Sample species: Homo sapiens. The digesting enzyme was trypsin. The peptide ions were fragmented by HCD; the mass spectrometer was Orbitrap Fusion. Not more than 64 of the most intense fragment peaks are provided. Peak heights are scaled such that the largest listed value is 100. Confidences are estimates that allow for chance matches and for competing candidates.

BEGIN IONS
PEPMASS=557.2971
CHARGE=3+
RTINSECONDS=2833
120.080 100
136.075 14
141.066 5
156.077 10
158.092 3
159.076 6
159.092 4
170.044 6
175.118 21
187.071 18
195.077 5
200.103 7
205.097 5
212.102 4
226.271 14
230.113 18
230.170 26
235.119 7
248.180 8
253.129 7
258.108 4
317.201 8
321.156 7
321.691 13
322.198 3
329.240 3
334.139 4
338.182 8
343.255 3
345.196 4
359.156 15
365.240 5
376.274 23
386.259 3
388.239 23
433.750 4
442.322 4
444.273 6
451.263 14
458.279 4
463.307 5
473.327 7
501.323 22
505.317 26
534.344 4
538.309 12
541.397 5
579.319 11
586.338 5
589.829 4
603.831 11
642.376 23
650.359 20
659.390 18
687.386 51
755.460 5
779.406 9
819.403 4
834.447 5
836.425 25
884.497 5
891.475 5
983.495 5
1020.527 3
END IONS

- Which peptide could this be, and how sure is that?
  #1 [TMT6plex]-SALGEFGEAQLYR	99%

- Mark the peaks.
  imm(F) (120.08) | imm(Y) (136.08) | y1-NH3 (158.09) | GE-CO internal (159.08) | y1 (175.12) | GE internal (187.07) | AQ internal (200.10) | FG internal (205.10) | cleaved tag (230.17) | GEA internal (258.11) | b1 (317.20) | y2-NH3 (321.16) | GEF internal (334.14) | y2 (338.18) | b2 (388.24) | y3 (451.26) | a3 (473.33) | b3 (501.32) | y4 (579.32) | y5 (650.36) | a5 (659.39) | b5 (687.39) | y6 (779.41) | y7-NH3 (819.40) | b6 (834.45) | y7 (836.43) | b7 (891.48) | y8 (983.50) | b8 (1020.53)

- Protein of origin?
  G-protein coupled receptor 176 (GPR176, Q14439), residues 29 to 41.

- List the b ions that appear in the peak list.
  b1, b2, b3, b5, b6, b7 and b8.

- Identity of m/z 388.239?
  m/z 388.239 is b2: the first 2 residues (SA), charge 1+.

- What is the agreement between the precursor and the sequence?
  The deviation from the calculated m/z of 557.2964 is +1.2 ppm.